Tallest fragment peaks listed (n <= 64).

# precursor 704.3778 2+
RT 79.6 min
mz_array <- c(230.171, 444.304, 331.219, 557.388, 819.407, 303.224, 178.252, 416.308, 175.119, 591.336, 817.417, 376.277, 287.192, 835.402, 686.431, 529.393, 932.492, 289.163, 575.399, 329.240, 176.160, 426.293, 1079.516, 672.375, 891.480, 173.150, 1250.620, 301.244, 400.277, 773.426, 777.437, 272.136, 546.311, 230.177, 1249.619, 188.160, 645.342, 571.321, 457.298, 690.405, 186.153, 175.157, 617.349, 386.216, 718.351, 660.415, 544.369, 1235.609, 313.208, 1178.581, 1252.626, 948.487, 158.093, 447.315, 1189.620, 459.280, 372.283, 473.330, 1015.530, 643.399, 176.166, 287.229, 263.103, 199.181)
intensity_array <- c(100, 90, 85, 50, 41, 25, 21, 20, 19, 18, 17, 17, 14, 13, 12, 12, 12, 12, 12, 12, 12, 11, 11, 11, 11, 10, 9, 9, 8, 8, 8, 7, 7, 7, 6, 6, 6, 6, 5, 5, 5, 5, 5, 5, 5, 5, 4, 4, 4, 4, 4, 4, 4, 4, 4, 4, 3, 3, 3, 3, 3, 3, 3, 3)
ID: [TMT6plex]-VFDVSNVENR
How sure: 99%
Close rivals: none in contention
Formula: C58[13C]4H99N16[15N]O20 | Error: +3.8 ppm | Explained intensity: 28% | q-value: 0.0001 | Protein: Cyclase family protein (Dhaf_0509, B8FU27) | Protein positions: 55-64 | Protein's organism: Desulfitobacterium hafniense
Matched peaks: 230.17 = tag ion | 175.12 = y1 | 591.34 = b3 | 817.42 = y7 | 289.16 = y2 | 329.24 = b1 | 1079.52 = y9 | 891.48 = b6 | 301.24 = a1 | 777.44 = b5 | 272.14 = y2-NH3 | 690.41 = b4 | 718.35 = y6 | 158.09 = y1-NH3

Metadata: The sample was obtained from Desulfitobacterium hafniense DCB-2. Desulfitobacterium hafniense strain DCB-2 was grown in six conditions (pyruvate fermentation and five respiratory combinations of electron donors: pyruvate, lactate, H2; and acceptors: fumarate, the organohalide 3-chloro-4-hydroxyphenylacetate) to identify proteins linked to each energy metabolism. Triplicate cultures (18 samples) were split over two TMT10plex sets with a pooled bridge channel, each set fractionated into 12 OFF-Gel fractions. Experimental condition: strain: DCB-2; material: cells; extract: OFF-Gel peptide fraction; fraction: 01. Protease: trypsin. MS2 spectra: HCD, acquired on Orbitrap Fusion Lumos.